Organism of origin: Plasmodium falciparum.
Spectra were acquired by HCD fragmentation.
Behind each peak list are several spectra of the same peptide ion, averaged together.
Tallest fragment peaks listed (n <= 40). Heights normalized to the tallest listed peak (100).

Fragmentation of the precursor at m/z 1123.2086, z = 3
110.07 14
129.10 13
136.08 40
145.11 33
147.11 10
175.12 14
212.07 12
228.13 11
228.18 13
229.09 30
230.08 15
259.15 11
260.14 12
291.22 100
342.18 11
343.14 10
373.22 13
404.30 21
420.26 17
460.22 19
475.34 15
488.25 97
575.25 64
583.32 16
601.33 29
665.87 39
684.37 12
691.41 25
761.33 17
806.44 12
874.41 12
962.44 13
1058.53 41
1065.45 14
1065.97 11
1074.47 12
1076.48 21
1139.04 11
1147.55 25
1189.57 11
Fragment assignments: 136.08: imm(Y), 145.11: whole tag, 228.13: internal NI, 229.09: internal NN, 291.22: y1, 342.18: internal NNI, 343.14: internal NNN, 373.22: b2, 420.26: y2, 488.25: b3, 583.32: y3, 601.33: b4, 665.87: y8^2, 684.37: y4, 962.44: b7, 1058.53: y7, 1076.48: b8, 1189.57: b9
First choice: [+144.1021]-IDDIC[+57.0215]SNNINNNIYDDK[+144.1021]PNYTYEK[+144.1021]
Match confidence: 99%
Next best: n/a
Formula: C137[13C]9H223N36[15N]3O50S